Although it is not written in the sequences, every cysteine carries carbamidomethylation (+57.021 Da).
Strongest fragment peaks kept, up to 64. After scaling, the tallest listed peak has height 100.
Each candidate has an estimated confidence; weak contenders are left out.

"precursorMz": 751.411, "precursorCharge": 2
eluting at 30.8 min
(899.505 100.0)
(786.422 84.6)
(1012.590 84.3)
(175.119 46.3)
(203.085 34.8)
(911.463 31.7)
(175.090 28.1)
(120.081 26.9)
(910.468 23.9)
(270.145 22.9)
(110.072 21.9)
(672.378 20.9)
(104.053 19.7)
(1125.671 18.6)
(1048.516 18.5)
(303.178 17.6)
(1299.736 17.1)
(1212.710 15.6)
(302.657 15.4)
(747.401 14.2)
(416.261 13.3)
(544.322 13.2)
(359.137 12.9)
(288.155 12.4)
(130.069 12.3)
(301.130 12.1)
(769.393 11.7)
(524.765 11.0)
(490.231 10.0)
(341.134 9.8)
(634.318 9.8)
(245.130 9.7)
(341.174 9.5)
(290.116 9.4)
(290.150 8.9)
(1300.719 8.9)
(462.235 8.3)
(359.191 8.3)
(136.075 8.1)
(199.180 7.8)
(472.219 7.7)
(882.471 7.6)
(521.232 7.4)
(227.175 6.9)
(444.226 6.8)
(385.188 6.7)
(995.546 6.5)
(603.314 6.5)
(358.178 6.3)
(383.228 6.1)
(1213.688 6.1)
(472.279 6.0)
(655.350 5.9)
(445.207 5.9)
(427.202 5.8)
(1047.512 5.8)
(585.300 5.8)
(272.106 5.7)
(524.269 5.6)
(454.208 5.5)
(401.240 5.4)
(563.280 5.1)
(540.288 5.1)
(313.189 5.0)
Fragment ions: y_1 +R at 175.119, y_2 +Q at 303.178, y_3 +L at 416.261, y_4 +Q at 544.322, y_5 +Q at 672.378, y_6 +N at 786.422, y_7 +I at 899.505, y_8 +L at 1012.590, y_9 +L at 1125.671, y_10 +S at 1212.710, y_11 +S at 1299.736, b_2 +MA at 203.085, b_3 +S at 290.116, b_5 +SL at 490.231, b_6 +L at 603.314, y_5-NH3 at 655.350, y_6-NH3 at 769.393, y_7-NH3 at 882.471, b_3-H2O at 272.106, b_4-H2O at 359.137, b_5-H2O at 472.219, b_6-H2O at 585.300, a_2 at 175.090, a_5 at 462.235, internal LL-CO at 199.180, internal LL at 227.175, internal SSL-H2O at 270.145, internal SSL at 288.155, internal ASSL at 359.191, internal SSLL at 401.240, Imm-M at 104.053
Likeliest peptide: MASSLLINQQLQR (almost certain)
Modifications: none | Elemental formula: C63H112N20O20S | Bond coverage: 11 of 12 | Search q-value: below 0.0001 | Residues whose order the peaks leave open: M1-A2
Likely also present: AAFYHYILSSGDR (2+), giving b_3 at 290.150, y_5 at 521.232, y_6 at 634.318, y_7 at 747.401, y_8 at 910.468

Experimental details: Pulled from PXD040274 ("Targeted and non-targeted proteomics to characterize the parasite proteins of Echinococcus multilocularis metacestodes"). Sampled organism(s): Echinococcus multilocularis. The protein sample was treated with trypsin for digestion. Note that fragmentation was by HCD.